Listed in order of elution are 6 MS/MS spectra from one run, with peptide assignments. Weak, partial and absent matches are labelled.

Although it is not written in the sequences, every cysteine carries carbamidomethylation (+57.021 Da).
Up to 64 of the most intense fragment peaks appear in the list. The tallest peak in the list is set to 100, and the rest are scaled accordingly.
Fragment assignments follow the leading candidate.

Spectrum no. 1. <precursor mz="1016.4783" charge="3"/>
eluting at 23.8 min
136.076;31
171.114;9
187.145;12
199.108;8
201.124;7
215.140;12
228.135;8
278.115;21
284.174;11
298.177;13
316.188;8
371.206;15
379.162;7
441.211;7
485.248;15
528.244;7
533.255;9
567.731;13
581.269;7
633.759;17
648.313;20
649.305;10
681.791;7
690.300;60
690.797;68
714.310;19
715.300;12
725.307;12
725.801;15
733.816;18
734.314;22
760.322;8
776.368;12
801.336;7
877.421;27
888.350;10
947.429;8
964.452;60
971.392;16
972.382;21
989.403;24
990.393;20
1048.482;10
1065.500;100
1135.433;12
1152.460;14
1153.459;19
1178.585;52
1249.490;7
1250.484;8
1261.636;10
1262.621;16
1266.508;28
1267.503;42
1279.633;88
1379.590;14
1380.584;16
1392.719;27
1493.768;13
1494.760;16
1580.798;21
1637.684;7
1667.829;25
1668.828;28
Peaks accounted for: 1065.500 y9; 533.255 y9²⁺; 1178.585 y10 +L; 1279.633 y11 +T; 581.269 y10-NH3²⁺
Leading candidate: CLSPNVTSCICTINFTLEQSFENPSK as its M+1 isotope
Reliability: 30%
Next best: anything else, probability 70%

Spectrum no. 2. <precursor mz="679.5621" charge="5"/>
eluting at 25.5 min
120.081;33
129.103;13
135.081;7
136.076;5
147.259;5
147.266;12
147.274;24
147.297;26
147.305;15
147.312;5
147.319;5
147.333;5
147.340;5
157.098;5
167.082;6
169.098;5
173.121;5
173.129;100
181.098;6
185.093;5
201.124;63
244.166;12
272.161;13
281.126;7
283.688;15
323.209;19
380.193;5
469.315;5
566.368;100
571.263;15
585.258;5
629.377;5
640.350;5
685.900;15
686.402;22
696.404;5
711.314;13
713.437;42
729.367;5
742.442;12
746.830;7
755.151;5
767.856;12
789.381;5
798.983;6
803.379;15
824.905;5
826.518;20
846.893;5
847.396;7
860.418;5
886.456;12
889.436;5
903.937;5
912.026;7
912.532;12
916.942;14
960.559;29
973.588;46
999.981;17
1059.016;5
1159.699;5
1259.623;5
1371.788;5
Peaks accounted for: 244.166 y2 +PK; 469.315 y4 +PK; 566.368 y5 +P; 283.688 y5²⁺; 713.437 y6 +F; 826.518 y7 +I; 973.588 y8 +F; 129.103 y1-H2O; 696.404 y6-NH3; 323.209 internal KPP; 120.081 imm. F
Leading candidate: RVGTKTKPPCPICPACEGPGPSAFIFPPKPK as its M+2 isotope
Reliability: 60%
Next best: anything else, probability 40%

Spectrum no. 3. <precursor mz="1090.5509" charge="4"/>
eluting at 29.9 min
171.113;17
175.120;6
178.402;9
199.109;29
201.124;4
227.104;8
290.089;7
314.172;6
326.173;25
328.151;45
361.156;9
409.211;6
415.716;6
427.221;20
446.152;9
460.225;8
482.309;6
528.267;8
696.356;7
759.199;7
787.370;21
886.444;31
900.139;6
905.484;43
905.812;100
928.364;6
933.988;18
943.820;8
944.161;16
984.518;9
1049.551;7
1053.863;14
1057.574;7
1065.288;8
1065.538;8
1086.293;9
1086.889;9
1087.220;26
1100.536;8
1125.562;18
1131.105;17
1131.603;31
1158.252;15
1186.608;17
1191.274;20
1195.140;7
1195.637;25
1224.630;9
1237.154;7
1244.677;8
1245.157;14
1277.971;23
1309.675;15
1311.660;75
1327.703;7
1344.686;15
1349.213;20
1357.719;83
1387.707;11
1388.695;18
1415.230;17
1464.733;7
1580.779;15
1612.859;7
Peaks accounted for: 175.120 y1 +R; 482.309 y4 +PPL; 1057.574 y17²⁺; 1131.105 y18²⁺ +F; 1195.140 y19²⁺ +Q; 1244.677 y20²⁺ +V; 1357.719 y22²⁺ +PE; 905.484 y22³⁺; 1415.230 y23²⁺ +D; 943.820 y23³⁺; 1053.863 y26³⁺ +SQD; 1086.889 y27³⁺ +V; 1158.252 y29³⁺ +VD; 1191.274 y30³⁺ +V; 199.109 b2 +TP; 328.151 b3 +E; 427.221 b4 +V; 528.267 b5 +T; 787.370 b7 +CV; 886.444 b8 +V; 1100.536 b10 +VD; 1349.213 y22-NH3²⁺; 409.211 b4-H2O; 171.113 a2; 201.124 internal VT; 227.104 internal PE; 314.172 internal VVD; 326.173 internal PEV; 361.156 internal VTC; 446.152 internal SQDD; 460.225 internal VTCV; 905.812 y22³⁺ 13C; 944.161 y23³⁺ 13C; 1087.220 y27³⁺ 13C; 1131.603 y18²⁺ 13C; 1195.637 y19²⁺ 13C
Leading candidate: TPEVTCVVVDVSQDDPEVQFTWYINNEQVRTARPPLR as its M+1 isotope
Reliability: 80%
Next best: TPEVTCVVVDVSQ(deam)DDPEVQFTWYINNEQVRTARPPLR, probability 10%

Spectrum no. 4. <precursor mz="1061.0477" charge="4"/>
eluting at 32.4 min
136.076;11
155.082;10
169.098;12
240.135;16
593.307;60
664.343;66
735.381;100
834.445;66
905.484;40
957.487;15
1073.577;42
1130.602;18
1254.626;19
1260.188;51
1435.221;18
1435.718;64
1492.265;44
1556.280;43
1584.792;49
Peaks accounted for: 593.307 y5; 664.343 y6 +A; 735.381 y7 +A; 834.445 y8 +V; 905.484 y9 +A; 1073.577 y11 +PA; 1130.602 y12 +G; 1435.221 b25²⁺; 1556.280 b27²⁺ +IE; 1584.792 b28²⁺ +G; 155.082 internal PG; 169.098 internal PA; 240.135 internal PAA; 136.076 imm. Y
Leading candidate: LPEEWSQ(deam)WLSHSGWPGYVRPLPPPAIEGPAAVAAPAYSR
Reliability: 30%
Next best: LPEEWSQWLSHSGWPGYVRPLPPPAIEGPAAVAAPAYSR as its M+1 isotope, probability 10%; anything else, probability 60%

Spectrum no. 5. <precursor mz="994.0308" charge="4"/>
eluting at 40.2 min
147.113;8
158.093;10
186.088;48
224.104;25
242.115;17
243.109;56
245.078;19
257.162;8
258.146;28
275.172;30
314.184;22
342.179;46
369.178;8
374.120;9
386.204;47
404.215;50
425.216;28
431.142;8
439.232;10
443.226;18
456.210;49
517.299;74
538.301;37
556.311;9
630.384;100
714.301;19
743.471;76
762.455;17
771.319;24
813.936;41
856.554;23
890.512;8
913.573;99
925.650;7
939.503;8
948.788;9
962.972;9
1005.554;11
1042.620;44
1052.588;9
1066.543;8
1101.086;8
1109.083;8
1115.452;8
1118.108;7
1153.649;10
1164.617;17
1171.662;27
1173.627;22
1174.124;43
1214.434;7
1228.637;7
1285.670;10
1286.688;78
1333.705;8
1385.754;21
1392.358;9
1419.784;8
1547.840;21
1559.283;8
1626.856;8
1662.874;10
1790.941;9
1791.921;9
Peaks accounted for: 147.113 y1 +K; 275.172 y2 +Q; 404.215 y3 +E; 517.299 y4 +L; 630.384 y5 +L; 743.471 y6 +I; 856.554 y7 +L; 913.573 y8 +G; 1042.620 y9 +E; 1171.662 y10 +E; 1286.688 y11 +D; 1385.754 y12 +V; 813.936 y15²⁺ +PGS; 186.088 b2 +NA; 243.109 b3 +G; 342.179 b4 +V; 443.226 b5 +T; 556.311 b6 +I; 1173.627 b22²⁺; 257.162 y2-H2O; 258.146 y2-NH3; 386.204 y3-H2O; 1153.649 y10-H2O; 425.216 b5-H2O; 538.301 b6-H2O; 1101.086 b21-NH3²⁺; 1164.617 b22-H2O²⁺; 1285.670 b25-NH3²⁺; 158.093 a2; 314.184 a4; 224.104 internal PGS-H2O; 242.115 internal PGS; 245.078 internal DE; 374.120 internal DEE; 431.142 internal DEEG; 456.210 internal PGSVD; 1174.124 b22²⁺ 13C
Leading candidate: NAGVTIQDTLNTLDGILHLIDQPGSVDEEGLILLEQK as its M+1 isotope
Reliability: 65%
Next best: NAGVTIQDTLN(deam)TLDGILHLIDQPGSVDEEGLILLEQK, probability 25%

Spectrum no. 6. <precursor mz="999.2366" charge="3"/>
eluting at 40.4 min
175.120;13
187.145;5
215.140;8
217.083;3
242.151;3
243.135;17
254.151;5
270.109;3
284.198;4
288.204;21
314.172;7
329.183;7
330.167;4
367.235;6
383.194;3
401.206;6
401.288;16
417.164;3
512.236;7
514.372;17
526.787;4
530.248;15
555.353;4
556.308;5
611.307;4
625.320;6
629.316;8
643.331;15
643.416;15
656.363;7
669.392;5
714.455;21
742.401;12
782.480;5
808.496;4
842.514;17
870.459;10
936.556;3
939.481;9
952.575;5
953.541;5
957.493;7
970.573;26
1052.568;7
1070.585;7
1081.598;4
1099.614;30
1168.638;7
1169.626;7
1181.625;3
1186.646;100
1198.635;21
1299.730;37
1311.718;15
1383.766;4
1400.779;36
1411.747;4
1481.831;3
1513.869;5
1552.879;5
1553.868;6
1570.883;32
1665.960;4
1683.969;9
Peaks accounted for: 175.120 y1 +R; 288.204 y2 +L; 401.288 y3 +I; 514.372 y4 +L; 643.416 y5 +E; 714.455 y6 +A; 842.514 y7 +Q; 970.573 y8 +Q; 1099.614 y9 +E; 1186.646 y10 +S; 1299.730 y11 +I; 1400.779 y12 +T; 1513.869 y13 +L; 1570.883 y14 +G; 1683.969 y15 +L; 243.135 b2 +IE; 314.172 b3 +A; 401.206 b4 +S; 530.248 b5 +E; 643.331 b6 +I; 742.401 b7 +V; 870.459 b8 +Q; 957.493 b9 +S; 1070.585 b10 +L; 1198.635 b11 +Q; 1311.718 b12 +I; 1481.831 b14 +LG; 953.541 y8-NH3; 1081.598 y9-H2O; 1168.638 y10-H2O; 1169.626 y10-NH3; 1552.879 y14-H2O; 1553.868 y14-NH3; 1665.960 y15-H2O; 383.194 b4-H2O; 512.236 b5-H2O; 625.320 b6-H2O; 939.481 b9-H2O; 1052.568 b10-H2O; 215.140 a2; 217.083 internal SE; 242.151 internal LQ; 284.198 internal ILG; 329.183 internal QSL; 330.167 internal SEI; 417.164 internal EASE
Leading candidate: IEASEIVQSLQILGLTISEQQAELILR as its M+1 isotope
Reliability: 99%
Next best: n/a
Elemental formula: C132H228N34O44; Monoisotopic mass: 2993.6649 Da

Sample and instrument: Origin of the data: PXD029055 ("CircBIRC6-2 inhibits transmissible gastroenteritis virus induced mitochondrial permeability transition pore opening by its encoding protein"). The sample derives from Sus scrofa domesticus. Porcine IPEC-J2 cells overexpressing Flag-tagged BIRC6-236aa were infected with the virus. Lysates were immunoprecipitated with anti-Flag or control IgG in two replicates to identify interacting proteins, and one run analysed BIRC6-236aa peptides. Enzyme used for proteolysis: trypsin. Run on Orbitrap Fusion Lumos, fragmented with HCD.